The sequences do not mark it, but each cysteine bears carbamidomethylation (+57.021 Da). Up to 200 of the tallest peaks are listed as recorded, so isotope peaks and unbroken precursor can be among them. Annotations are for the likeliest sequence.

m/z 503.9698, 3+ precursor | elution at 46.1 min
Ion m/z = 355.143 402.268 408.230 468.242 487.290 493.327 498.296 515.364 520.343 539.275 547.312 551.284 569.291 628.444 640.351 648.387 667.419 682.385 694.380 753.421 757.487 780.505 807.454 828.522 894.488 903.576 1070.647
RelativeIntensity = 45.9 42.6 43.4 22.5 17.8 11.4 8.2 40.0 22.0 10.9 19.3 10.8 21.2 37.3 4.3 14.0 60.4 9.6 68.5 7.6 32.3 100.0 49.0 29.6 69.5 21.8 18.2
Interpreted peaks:
402.268	y4
498.296	precursor-NH3+++
515.364	y5
551.284	b5-H2O
569.291	b5
628.444	y6
648.387	y12++
682.385	b6
753.421	b7
757.487	y7
828.522	y8
1070.647	y10
Top candidate: LTPQELAELIAAIK, probability 99%
Mods: none; Molecular formula: C69H120N16O21; Protein: Glutamyl-tRNA(Gln) amidotransferase subunit B, chloroplastic/mitochondrial (GATB, Q9FV81); Measured neutral mass: 1508.888 Da

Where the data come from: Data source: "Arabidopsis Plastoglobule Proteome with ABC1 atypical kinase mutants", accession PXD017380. The sample under study is from Arabidopsis thaliana. Conditions of this sample: strain: Col-0; time: 2.5 weeks growth; medium: soil, 16 hour photoperiod. Digestion was done with trypsin. MS used: Q Exactive.